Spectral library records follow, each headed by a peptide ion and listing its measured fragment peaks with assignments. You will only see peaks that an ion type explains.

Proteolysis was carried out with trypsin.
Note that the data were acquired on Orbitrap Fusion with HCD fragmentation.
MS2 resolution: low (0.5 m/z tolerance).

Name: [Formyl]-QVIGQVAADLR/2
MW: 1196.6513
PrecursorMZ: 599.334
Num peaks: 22
157.0 8 b1
175.2 14 y1
239.2 9 b2-NH3
256.1 84 b2
288.2 48 y2
341.2 10 a3
352.2 9 b3-NH3
369.3 49 b3
370.3 15 b3 13C
403.3 7 y3
426.2 9 b4
474.2 11 y4
545.3 37 y5
546.3 15 y5 13C
590.5 13 precursor-H2O²⁺
644.4 26 y6
772.5 17 y7
773.4 8 y7 13C
812.4 8 y8-NH3
829.5 100 y8
830.5 67 y8 13C
942.5 24 y9
Estimated confidence: 0.90

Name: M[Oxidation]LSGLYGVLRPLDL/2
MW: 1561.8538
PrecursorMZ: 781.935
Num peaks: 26
120.1 20 a1
136.1 50 Y immonium
233.2 91 a2
261.1 70 b2
348.1 30 b3
405.2 22 b4
457.4 18 y4
490.3 29 a5
518.3 15 b5
595.4 13 y5-H2O
613.5 37 y5
653.4 16 a6
708.5 13 y6-H2O or y13²⁺
726.5 42 y6
727.5 23 y6 13C
825.6 24 y7
882.6 85 y8
883.5 60 y8 13C
1045.6 100 y9
1046.6 65 y9 13C
1106.7 15 b10
1158.7 28 y10
1215.8 28 y11
1216.7 19 y11 13C
1302.8 31 y12
1303.9 16 y12 13C
Estimated confidence: 0.99